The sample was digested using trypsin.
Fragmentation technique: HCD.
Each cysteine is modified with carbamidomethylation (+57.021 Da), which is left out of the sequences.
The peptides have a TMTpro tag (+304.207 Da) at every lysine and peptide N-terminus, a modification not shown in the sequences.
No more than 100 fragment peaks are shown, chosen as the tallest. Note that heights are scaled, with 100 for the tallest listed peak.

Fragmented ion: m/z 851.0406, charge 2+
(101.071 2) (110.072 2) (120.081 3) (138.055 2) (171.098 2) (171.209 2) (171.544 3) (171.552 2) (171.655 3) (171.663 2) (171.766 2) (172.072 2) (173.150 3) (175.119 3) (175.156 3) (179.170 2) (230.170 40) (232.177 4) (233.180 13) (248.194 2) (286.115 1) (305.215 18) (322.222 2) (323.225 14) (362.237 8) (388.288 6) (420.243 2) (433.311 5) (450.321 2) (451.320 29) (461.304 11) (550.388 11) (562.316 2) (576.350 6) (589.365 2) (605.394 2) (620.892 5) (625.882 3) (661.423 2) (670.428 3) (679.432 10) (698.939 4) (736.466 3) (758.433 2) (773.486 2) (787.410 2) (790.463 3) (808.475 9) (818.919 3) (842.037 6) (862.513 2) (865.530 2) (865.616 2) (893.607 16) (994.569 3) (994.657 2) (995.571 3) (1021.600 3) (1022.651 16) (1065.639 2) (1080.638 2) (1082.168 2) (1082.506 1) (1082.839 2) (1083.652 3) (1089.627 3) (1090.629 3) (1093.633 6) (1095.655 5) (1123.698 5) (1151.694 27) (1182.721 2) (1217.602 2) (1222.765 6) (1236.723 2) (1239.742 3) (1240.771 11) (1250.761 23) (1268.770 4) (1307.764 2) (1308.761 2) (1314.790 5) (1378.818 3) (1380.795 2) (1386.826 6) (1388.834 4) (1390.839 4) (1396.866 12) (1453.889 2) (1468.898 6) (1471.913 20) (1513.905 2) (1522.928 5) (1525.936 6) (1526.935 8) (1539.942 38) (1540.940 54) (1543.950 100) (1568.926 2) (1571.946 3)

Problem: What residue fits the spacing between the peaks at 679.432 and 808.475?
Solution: Here the gap is 129.043, a match for glutamate (E) with its residue mass of 129.043.

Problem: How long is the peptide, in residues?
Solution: 7 amino acid residues.

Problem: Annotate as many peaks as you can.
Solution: {"y1 +K": 451.320, "y2 +V": 550.388, "y3 +E": 679.432, "y4 +E": 808.475, "y5 +K": 1240.771, "y5++": 620.892, "y6++ +V": 670.428, "b1 +G": 362.237, "b2 +V": 461.304, "b3 +K": 893.607, "b4 +E": 1022.651, "b5 +E": 1151.694, "b5++": 576.350, "b6 +V": 1250.761, "b6++": 625.882, "y3-H2O": 661.423, "y4-H2O": 790.463, "y5-H2O": 1222.765, "a2": 433.311, "a3": 865.616, "a4": 994.657, "a5": 1123.698, "precursor-H2O++": 842.037, "tag ion": 305.215}

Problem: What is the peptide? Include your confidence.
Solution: GVKEEVK 99%

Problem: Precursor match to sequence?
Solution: The calculated m/z comes out at 851.0400, for an error of +0.7 ppm.

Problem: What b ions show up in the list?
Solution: b1, b2, b3, b4, b5 and b6.